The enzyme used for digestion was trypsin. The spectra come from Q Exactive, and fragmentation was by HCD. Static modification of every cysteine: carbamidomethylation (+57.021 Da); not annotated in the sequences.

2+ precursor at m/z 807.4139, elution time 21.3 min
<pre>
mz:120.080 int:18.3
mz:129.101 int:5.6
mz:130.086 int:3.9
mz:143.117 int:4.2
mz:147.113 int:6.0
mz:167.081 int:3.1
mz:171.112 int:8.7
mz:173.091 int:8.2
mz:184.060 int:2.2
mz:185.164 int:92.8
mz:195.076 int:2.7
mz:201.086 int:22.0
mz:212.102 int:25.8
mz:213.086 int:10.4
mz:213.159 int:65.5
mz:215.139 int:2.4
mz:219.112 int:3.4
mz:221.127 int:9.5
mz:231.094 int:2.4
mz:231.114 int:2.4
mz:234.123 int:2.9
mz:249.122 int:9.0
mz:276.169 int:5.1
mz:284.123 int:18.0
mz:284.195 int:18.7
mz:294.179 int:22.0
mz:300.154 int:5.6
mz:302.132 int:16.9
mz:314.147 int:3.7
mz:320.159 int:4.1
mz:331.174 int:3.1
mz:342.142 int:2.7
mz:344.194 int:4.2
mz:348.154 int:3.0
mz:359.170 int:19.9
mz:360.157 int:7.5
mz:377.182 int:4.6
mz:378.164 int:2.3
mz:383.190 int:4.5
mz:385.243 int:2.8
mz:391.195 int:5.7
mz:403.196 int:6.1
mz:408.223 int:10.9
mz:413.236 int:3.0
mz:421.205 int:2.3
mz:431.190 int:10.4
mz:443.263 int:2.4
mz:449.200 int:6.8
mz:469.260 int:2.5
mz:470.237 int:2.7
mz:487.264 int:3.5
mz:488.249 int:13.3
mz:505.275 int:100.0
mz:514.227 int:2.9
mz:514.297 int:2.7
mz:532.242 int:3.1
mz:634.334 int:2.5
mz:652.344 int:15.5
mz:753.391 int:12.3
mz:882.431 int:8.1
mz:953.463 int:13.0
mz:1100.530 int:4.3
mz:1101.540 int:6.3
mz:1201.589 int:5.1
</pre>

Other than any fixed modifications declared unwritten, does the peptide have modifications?
No, none.

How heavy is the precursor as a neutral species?
The value is 1612.813 Da, the product of (m/z − 1.00728) and 2.

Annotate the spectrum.
y1 +K	147.11
y2 +F	294.18
y3 +N	408.22
y4 +P	505.28
y5 +F	652.34
y6 +T	753.39
y7 +E	882.43
y8 +A	953.46
y9 +F	1100.53
y10 +T	1201.59
b2 +IV	213.16
b3 +A	284.20
b4 +E	413.24
y1-18	129.10
y1-17	130.09
y2-18	276.17
y3-17	391.20
y4-18	487.26
y4-17	488.25
a2	185.16
a4	385.24
internal VA-28	143.12
internal VA	171.11
internal AE-28	173.09
internal AE	201.09
internal PN	212.10
internal ET-18	213.09
internal FA	219.11
internal TF-28	221.13
internal ET	231.09
internal TF	249.12
internal AET-18	284.12
internal VAE	300.15
internal AET	302.13
internal TFA	320.16
internal FAE	348.15
internal FPN	359.17
internal ETF	378.16
internal AETF	449.20
imm. F	120.08

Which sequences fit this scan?
IVAETFAETFPNFK (near certain)

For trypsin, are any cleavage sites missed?
Missed sites: 0.

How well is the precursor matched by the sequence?
m/z calculated: 807.4141. Resulting error: -0.3 ppm.

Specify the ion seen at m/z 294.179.
m/z 294.179 is due to y2, that is, the last 2 residues (FK), charge 1+.